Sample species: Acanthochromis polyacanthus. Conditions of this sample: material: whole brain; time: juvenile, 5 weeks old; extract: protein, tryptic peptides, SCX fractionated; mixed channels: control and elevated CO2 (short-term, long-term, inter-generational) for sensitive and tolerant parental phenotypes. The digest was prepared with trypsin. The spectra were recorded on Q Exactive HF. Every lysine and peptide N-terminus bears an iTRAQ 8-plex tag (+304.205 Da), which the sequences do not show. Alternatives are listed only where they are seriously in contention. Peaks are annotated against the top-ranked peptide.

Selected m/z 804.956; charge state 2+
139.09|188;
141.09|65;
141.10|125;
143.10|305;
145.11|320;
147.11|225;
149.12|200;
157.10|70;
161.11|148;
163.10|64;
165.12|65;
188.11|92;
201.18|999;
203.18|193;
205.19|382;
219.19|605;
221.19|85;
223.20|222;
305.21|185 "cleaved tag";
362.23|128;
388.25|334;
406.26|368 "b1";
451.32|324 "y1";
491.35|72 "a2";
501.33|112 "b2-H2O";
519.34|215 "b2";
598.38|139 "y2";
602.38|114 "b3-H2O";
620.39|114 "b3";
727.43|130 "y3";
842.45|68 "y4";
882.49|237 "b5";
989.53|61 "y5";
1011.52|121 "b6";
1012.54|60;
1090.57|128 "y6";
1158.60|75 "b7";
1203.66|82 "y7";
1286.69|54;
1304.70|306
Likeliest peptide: TITFDEFK
Chance of being right: 99%
Modified residues: only the fixed ones; Elemental formula: C61[13C]14H117N15[15N]2O21; Theoretical neutral mass: 1607.9020 Da; Matched intensity: 33%; Observed mass: 1607.897 Da; Order not fixed by the main ion series: none